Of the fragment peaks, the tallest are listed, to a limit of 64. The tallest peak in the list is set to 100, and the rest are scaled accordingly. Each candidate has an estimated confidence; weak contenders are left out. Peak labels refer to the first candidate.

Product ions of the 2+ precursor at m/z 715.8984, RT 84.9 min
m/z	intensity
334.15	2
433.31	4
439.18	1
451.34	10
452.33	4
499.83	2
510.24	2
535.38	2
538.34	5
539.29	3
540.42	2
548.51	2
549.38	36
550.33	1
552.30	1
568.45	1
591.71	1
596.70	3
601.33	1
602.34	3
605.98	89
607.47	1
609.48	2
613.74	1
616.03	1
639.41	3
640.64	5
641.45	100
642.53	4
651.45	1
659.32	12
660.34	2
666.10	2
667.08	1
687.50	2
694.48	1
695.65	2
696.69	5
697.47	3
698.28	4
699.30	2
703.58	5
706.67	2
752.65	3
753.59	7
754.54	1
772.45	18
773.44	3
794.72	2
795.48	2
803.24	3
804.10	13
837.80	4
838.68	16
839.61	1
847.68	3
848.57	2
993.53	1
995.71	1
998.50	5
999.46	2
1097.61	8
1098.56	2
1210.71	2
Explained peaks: b3-H2O (641.45); b3-H2O isotope (642.53); b3 or y6 (659.32); b4 or y7 (772.45); b7 (1097.61); b7 isotope (1098.56); b8 (1210.71)
Potential peptides: {"[TMTpro]-QPELPEVIAM": "confident, 98%"}
Mods: a TMTpro tag on the N-terminus
Molecular formula: C58[13C]7H108N12[15N]2O19S
Monoisotopic mass: 1429.7811 Da
Precursor mass error: +0.8 ppm
Bond coverage: 2 of 9
Source protein: Catenin delta-1 (CTNND1, O60716)
Position in protein: 365-374
Taxon: Homo sapiens
Measured neutral mass: 1429.782 Da
Cleavage: one end was not made by the enzyme
Order not shown by the fragments: Q1-V7, A9-M10

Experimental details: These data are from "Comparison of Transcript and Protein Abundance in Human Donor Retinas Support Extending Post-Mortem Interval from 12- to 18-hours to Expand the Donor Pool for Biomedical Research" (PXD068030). The sample was prepared from Homo sapiens. Experimental condition: material: retina (macular punch inferior to fovea); mixed in multiplex: post-mortem interval 12 h and 18 h, 7 donors; fraction: high pH fraction 21% acetonitrile. The proteins had been digested by trypsin. Spectra were recorded on Orbitrap Eclipse using CID fragmentation. Low-resolution MS/MS; allow 0.5 m/z on fragment masses.